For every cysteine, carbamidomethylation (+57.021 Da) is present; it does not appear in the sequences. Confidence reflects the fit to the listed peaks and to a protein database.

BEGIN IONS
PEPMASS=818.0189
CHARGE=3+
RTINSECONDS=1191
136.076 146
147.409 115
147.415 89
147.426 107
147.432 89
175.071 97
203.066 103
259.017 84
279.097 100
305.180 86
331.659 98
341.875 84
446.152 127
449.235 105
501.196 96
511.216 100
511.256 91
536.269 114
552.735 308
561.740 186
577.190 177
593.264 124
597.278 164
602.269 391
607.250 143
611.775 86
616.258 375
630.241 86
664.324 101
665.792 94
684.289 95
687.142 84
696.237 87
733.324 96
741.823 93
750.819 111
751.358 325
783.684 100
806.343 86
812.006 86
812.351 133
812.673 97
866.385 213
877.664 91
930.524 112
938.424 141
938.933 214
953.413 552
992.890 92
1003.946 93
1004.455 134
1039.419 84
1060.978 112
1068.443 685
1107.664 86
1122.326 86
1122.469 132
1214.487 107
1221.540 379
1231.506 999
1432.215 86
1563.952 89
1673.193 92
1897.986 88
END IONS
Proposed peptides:
  SDENMSKTQTVYDSDSQSGSSAK	99%
Formula: C96H154N28O45S
Calculated monoisotopic mass: 2451.0344 Da
Neutral mass: 2451.035 Da
Residues the ladder does not order: S1-D2, S6-Q9, G19-S20, S21-K23
Annotated peaks: Imm-Y 136.08 | a2 175.07 | b2 203.07 | YD internal 279.10 | y3 305.18 | b4 446.15 | y5 449.24 | b9²⁺ 511.22 | y6 536.27 | b10-H2O²⁺ 552.74 | b10²⁺ 561.74 | b5 577.19 | b11-H2O²⁺ 602.27 | y12-H2O²⁺ 607.25 | y12²⁺ 616.26 | y7 664.32 | y13²⁺ 665.79 | b12-NH3²⁺ 684.29 | y8 751.36 | prec-H2O³⁺ 812.01 | prec-NH3³⁺ 812.35 | y9 866.39 | y18²⁺ 938.42 | y18²⁺+i 938.93 | y10 953.41 | y19²⁺ 1003.95 | y19²⁺+i 1004.46 | y20²⁺ 1060.98 | y11 1068.44 | b10 1122.47 | y12-NH3 1214.49 | b11 1221.54 | y12 1231.51

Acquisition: Recorded for this sample: run type: standard. Fragmentation = HCD. Sample: chemically synthesised peptides.